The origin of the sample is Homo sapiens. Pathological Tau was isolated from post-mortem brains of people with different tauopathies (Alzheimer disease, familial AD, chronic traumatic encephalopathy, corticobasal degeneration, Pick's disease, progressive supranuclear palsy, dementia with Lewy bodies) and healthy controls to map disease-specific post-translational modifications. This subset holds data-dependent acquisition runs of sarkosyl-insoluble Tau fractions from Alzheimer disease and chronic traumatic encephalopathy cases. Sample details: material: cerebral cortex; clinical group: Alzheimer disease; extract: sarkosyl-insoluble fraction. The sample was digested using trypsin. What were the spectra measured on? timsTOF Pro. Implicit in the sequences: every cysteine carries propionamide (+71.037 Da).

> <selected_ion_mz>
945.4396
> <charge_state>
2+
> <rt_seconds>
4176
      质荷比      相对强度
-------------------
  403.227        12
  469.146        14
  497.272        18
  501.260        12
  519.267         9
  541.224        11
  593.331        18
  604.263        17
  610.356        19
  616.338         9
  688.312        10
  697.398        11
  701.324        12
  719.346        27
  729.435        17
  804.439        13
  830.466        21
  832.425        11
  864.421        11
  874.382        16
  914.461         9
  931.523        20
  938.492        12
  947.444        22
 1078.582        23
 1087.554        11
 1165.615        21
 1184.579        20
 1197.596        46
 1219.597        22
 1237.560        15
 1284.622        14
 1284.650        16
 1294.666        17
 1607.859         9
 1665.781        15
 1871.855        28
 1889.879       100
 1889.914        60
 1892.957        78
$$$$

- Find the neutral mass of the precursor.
  A neutral mass of 1888.865 Da follows from (m/z − 1.00728) × 2.

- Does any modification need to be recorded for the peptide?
  No, none to report.

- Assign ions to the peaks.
  y3 +DIR at 403.23, y5 +NV at 616.34, y7 +TL at 830.47, y8 +T at 931.52, y9 +F at 1078.58, y10 +S at 1165.62, y11 +E at 1294.67

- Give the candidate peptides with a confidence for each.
  YECEESFTTLNVDIR [0.99]

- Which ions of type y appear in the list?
  y3, y5, y7, y8, y9, y10 and y11.

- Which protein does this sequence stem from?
  Ubiquitin carboxyl-terminal hydrolase 9X (USP9X, Q93008), residues 1731 to 1745; number of other genes with the same peptide: 1.